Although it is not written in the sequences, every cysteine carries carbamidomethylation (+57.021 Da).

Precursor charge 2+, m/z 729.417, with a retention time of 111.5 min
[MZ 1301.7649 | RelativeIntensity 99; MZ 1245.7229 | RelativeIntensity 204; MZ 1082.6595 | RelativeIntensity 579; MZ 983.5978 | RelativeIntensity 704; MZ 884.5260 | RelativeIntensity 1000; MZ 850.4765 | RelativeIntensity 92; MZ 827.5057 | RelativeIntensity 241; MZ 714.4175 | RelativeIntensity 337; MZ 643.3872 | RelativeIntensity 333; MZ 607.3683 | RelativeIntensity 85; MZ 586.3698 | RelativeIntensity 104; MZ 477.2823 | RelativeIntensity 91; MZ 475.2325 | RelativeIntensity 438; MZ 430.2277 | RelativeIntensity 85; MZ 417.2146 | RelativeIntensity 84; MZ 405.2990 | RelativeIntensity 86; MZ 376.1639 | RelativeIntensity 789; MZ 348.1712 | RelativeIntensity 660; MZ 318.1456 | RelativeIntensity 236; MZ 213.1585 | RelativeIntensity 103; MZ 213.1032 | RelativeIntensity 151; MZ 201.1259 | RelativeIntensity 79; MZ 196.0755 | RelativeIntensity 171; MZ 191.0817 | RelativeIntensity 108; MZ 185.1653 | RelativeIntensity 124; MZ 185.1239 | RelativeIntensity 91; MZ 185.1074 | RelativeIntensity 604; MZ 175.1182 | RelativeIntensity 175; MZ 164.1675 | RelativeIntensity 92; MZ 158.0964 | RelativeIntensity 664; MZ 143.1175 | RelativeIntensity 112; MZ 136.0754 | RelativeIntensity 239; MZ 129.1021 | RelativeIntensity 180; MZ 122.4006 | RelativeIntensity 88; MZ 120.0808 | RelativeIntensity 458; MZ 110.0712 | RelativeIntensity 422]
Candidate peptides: {"[Delta:H(2)C(2)]-WYVVGLAGNAILR": 0.75, "anything else": 0.25}
Neutral mass: 1456.819 Da
What each peak is:
136.08,Y immonium
175.12,y1
185.11,a1
213.10,b1
348.17,a2
376.16,b2
475.23,b3
586.37,y5
643.39,y6
714.42,y7
827.51,y8
884.53,y9
983.60,y10
1082.66,y11
1245.72,y12

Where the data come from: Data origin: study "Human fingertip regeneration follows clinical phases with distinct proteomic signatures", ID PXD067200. Taxon: Homo sapiens. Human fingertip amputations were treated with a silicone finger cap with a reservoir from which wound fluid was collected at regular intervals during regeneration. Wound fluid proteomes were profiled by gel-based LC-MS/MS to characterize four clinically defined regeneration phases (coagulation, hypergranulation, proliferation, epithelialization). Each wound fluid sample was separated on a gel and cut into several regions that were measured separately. Experimental condition: material: wound fluid; clinical group: fingertip amputation wound; treatment: silicone finger cap. Digestion protease: trypsin. Acquired on Q Exactive HF.